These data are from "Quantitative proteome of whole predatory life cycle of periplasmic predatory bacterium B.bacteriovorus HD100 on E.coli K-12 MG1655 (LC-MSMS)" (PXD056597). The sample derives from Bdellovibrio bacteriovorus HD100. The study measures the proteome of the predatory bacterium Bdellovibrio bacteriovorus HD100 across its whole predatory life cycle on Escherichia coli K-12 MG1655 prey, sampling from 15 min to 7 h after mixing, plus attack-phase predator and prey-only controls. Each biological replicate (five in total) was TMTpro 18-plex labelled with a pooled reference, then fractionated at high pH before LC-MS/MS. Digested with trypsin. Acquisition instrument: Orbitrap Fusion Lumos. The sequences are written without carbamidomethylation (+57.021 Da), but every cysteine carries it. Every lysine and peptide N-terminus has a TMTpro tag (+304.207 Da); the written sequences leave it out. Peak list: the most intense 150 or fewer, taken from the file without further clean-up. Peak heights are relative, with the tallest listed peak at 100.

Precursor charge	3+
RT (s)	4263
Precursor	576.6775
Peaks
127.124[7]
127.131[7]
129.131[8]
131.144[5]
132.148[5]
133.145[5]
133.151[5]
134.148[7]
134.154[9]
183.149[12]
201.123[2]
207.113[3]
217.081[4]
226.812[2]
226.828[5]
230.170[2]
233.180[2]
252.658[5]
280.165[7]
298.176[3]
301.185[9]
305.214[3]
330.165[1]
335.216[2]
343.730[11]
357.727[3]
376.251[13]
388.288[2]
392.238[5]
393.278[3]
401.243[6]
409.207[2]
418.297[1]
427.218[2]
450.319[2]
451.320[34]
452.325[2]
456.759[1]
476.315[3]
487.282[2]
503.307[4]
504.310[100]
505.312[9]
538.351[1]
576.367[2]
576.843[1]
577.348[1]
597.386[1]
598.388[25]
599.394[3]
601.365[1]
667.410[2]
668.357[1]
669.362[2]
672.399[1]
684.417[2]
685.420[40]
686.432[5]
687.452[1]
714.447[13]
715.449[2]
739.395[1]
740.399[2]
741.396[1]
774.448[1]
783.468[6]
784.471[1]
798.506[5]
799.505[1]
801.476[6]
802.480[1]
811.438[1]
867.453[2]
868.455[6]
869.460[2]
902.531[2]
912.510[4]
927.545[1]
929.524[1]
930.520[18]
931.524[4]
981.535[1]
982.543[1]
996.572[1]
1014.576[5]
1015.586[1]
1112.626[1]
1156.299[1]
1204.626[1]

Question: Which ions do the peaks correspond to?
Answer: y1 (451.320), y2 (598.388), y3 (685.420), y4 (798.506), y5 (927.545), y6 (1014.576), b1 (376.251), b2 (504.310), b3 (601.365), b4 (714.447), b5 (801.476), b6 (930.520), y3-H2O (667.410), y6-H2O (996.572), b2-NH3 (487.282), b5-H2O (783.468), b6-H2O (912.510), b8-H2O (1112.626), a2 (476.315), a6 (902.531), int. IS (201.123), int. SE (217.081), int. PIS-H2O (280.165), int. PIS (298.176), int. ISE (330.165), int. PISE (427.218), intact tag (305.214), reporter (127.124), reporter (127.131), reporter (129.131), reporter (131.144), reporter (132.148), reporter (133.145), reporter (133.151), reporter (134.148), reporter (134.154), y1 M+1 (452.325), b2 M+1 (505.312), y2 M+1 (599.394), b4 M+1 (715.449), b5-H2O M+1 (784.471), y4 M+1 (799.505), b5 M+1 (802.480), b6 M+1 (931.524), y6 M+1 (1015.586)

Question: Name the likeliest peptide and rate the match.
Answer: AQPISEISFK
Match confidence: 0.99

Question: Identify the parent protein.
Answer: Aspartokinase (lysC, Q6MRF3), residues 248 to 257.